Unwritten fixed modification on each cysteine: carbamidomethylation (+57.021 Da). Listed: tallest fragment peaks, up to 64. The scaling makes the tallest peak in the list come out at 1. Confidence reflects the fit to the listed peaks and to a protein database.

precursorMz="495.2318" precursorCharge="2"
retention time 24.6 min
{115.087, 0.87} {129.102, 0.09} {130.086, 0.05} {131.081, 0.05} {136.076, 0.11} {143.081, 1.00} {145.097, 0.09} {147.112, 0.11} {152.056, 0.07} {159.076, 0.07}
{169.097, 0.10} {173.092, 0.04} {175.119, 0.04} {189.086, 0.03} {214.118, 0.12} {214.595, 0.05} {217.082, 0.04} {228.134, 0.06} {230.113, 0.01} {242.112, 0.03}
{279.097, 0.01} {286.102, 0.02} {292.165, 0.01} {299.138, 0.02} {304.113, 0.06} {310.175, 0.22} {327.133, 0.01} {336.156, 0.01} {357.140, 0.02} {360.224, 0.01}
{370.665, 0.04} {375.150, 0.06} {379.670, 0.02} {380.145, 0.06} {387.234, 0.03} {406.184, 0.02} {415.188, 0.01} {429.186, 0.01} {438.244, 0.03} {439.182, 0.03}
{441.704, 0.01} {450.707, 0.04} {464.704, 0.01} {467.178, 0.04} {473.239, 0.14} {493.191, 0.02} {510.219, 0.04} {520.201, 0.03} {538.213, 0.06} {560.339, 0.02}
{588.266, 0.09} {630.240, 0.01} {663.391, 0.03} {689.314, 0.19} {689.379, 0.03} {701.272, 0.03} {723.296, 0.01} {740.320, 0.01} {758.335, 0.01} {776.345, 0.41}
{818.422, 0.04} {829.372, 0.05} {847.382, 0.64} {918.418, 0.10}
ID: AAASTDYYK
Confidence: secure
Error: -1.1 ppm
Explained intensity: 82%
Bond coverage: 8 of 8
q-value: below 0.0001
Neutral mass: 988.449 Da
Order not shown by the fragments: none
Matched peaks: 147.112 [y1], 310.175 [y2], 473.239 [y3], 588.266 [y4], 689.314 [y5], 776.345 [y6], 847.382 [y7], 918.418 [y8], 143.081 [b2], 214.118 [b3], 129.102 [y1-H2O], 130.086 [y1-NH3], 292.165 [y2-H2O], 336.156 [y5-H2O^2], 758.335 [y6-H2O], 379.670 [y6-H2O^2], 829.372 [y7-H2O], 415.188 [y7-H2O^2], 450.707 [y8-H2O^2], 115.087 [a2], 131.081 [int(AS-CO)], 159.076 [int(AS)], 189.086 [int(ST)], 217.082 [int(TD)], 230.113 [int(AAS)], 279.097 [int(DY)], 286.102 [int(STD-H2O)], 299.138 [int(YY-CO)], 304.113 [int(STD)], 327.133 [int(YY)], 375.150 [int(ASTD)], 380.145 [int(TDY)], 467.178 [int(STDY)], 136.076 [Y immonium]

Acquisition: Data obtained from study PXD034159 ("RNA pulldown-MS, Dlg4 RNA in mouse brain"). Sample organism: Mus musculus. Recorded for this sample: material: brain lysate; extract: RNA pulldown eluate (biotin elution). The proteins underwent trypsin digestion. Instrument: Q Exactive HF.